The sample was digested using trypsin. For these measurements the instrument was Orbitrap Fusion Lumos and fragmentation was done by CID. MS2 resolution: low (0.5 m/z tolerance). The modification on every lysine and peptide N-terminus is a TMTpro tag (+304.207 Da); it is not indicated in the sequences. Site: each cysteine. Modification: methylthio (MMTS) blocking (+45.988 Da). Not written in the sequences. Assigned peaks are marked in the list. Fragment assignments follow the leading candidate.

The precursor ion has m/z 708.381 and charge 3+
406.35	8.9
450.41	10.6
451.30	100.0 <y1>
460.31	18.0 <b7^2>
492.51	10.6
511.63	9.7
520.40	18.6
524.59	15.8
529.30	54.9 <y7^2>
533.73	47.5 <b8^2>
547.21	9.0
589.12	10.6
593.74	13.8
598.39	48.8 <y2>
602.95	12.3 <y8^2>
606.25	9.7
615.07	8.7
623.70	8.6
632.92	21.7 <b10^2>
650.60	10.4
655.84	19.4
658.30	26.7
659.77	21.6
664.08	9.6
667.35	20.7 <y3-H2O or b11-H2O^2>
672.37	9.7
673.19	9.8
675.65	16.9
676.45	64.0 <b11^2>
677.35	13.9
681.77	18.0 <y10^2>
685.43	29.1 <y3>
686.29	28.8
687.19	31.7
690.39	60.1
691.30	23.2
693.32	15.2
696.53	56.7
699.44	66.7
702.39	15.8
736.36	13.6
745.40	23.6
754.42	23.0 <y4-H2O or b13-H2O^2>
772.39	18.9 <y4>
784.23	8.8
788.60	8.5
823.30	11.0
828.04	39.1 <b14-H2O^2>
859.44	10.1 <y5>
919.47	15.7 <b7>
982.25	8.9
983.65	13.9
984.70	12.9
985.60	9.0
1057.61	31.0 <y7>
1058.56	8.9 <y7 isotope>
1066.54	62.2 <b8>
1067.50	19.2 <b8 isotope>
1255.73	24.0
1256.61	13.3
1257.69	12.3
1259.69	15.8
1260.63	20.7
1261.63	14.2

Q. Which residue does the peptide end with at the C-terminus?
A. Lysine (K).

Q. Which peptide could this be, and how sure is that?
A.
1. LQSAGSAM[+15.9949]PTSSSFK | 0.99

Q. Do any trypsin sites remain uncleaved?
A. No missed sites.

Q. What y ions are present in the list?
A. y1, y2, y3, y4, y5, y7, y8 and y10.